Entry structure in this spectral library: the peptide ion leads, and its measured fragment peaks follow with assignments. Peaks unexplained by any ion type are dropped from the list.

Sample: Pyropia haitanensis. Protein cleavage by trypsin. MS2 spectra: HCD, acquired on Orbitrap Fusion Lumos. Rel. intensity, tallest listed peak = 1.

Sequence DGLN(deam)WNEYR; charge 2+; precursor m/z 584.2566
136.076 / 0.093 imm. Y, 159.092 / 0.090 imm. W, 173.056 / 0.070 b2, 175.118 / 0.208 y1, 286.137 / 0.073 b3, 338.183 / 0.220 y2, 401.170 / 0.070 b4, 467.225 / 0.136 y3, 575.258 / 0.405 p-18^2, 575.750 / 0.134 p-17^2,
581.267 / 0.421 y4, 767.342 / 0.615 y5, 813.306 / 0.107 b7-17, 882.374 / 1.000 y6, 995.470 / 0.097 y7, 1052.499 / 0.117 y8
Chance of being right: 0.99